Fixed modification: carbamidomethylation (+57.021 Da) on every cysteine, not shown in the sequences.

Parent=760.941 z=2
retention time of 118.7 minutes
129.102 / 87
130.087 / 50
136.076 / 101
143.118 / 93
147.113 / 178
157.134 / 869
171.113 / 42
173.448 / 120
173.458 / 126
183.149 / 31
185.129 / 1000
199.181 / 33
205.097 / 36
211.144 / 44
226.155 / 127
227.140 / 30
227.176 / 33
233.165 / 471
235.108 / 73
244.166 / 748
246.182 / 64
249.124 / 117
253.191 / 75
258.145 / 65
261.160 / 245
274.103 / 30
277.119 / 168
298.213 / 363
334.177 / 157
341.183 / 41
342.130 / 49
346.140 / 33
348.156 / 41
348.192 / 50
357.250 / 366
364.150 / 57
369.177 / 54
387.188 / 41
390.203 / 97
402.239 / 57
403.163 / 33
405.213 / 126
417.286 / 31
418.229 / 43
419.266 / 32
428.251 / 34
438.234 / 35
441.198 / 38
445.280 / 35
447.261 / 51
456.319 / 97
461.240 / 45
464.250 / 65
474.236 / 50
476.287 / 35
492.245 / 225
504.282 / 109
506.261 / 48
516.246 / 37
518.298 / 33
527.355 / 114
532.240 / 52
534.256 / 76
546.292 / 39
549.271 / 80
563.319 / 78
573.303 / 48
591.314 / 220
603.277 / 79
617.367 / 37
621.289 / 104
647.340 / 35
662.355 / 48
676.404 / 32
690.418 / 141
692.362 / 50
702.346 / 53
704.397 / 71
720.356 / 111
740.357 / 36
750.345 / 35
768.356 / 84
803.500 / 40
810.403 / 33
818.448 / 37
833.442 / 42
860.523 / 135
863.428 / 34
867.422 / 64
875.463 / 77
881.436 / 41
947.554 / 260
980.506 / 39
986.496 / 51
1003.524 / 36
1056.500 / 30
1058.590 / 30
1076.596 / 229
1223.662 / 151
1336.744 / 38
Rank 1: AILFESGIYAVLPK
Confidence in the match: 0.99
Modified residues: none; Formula: C74H117N15O19; Theoretical neutral mass: 1519.8650 Da; Explained intensity: 68%; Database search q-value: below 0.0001; Source protein: L-erythro-3,5-diaminohexanoate dehydrogenase (kdd, Q8RHX3); Location: 145-158; Taxon: Fusobacterium nucleatum; Precursor neutral mass: 1519.867 Da
Assigned peaks: 185.129 (b2); 157.134 (a2); 244.166 (y2); 233.165 (internal LF-CO); 357.250 (y3); 298.213 (b3); 947.554 (y9); 261.160 (internal LF); 1076.596 (y10); 147.113 (y1); 277.119 (internal FE); 334.177 (internal GIY); 1223.662 (y11); 690.418 (y6); 860.523 (y8); 226.155 (y2-H2O); 405.213 (internal GIYA); 249.124 (internal FE-CO); 527.355 (y5); 136.076 (immonium Y); 456.319 (y4); 390.203 (internal LFE); 143.118 (internal GI-CO); 129.102 (y1-H2O); 235.108 (internal YA); 258.145 (internal SGI); 364.150 (internal FES); 447.261 (internal IYAV); 130.087 (y1-NH3); 348.192 (internal IYA); 211.144 (internal LP); 171.113 (internal GI); 387.188 (internal ESGI); 803.500 (y7); 1336.744 (y12); 445.280 (b4); 199.181 (internal IL-CO); 346.140 (internal FES-H2O); 227.176 (internal IL); 183.149 (internal LP-CO); 417.286 (a4); 274.103 (internal ESG); 1058.590 (y10-H2O); 227.140 (y2-NH3)

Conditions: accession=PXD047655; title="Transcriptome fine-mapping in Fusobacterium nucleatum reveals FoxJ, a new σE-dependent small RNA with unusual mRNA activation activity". organism=Fusobacterium nucleatum subsp. nucleatum ATCC 23726. Experimental condition: strain: ATCC 23726; material: cells; genome: NZ_CP028109.1. The proteins underwent trypsin digestion. Run on Orbitrap Fusion, fragmented with HCD.